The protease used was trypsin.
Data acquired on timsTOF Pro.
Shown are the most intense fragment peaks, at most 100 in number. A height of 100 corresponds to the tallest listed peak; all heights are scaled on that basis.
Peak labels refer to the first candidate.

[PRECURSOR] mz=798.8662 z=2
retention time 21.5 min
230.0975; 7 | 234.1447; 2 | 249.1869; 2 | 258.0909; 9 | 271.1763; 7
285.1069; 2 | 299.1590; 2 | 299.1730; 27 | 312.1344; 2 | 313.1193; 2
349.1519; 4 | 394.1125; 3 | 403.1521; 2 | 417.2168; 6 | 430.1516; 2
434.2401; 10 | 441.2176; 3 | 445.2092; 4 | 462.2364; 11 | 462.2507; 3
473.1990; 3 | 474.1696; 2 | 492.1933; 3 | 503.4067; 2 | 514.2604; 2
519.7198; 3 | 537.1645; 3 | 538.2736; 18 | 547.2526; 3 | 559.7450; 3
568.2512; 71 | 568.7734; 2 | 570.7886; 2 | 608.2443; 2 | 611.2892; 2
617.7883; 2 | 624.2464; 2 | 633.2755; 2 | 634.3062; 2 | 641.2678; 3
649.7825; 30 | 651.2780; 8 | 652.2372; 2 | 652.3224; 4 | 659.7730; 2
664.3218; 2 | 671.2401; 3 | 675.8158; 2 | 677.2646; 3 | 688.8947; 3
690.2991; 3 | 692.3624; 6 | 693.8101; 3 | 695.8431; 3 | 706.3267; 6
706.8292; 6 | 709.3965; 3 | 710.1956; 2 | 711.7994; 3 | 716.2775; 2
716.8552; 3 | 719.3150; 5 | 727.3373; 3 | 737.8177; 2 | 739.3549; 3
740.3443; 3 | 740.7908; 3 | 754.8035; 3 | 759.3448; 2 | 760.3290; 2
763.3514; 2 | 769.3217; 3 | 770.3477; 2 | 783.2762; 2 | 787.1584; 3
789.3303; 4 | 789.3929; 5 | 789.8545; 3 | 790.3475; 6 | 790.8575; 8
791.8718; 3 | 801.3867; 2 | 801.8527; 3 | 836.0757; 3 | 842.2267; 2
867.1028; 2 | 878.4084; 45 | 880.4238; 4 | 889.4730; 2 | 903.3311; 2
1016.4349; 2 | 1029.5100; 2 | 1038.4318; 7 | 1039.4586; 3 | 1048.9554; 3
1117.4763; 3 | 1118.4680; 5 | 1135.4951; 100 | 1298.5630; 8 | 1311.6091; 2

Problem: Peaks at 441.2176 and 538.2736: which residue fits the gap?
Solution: The interval measures 97.0560 and matches proline (P), residue mass 97.0528.

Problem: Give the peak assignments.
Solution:
441.2176	y3
538.2736	y4
652.3224	y5
878.4084	y7
1038.4318	y8
519.7198	y8++
1135.4951	y9
568.2512	y9++
1298.5630	y10
649.7825	y10++
706.3267	y11++
763.3514	y12++
299.1730	b3
462.2364	b4
719.3150	b6
711.7994	b12++
634.3062	y5-H2O
1117.4763	y9-H2O
1118.4680	y9-NH3
559.7450	y9-NH3++
641.2678	y10-NH3++
445.2092	b4-NH3
271.1763	a3
434.2401	a4
789.8545	precursor-H2O++
790.3475	precursor-NH3++
230.0975	int PC(cam)-CO
258.0909	int PC(cam)
706.8292	y11++ iso1

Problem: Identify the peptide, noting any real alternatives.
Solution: ANIYPC(cam)PENPHER (0.99)

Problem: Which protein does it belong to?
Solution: V-type proton ATPase subunit a (EDS130_LOCUS13761, A0A814F717, Adineta ricciae), residues 259 to 271 (shared; other genes: 11).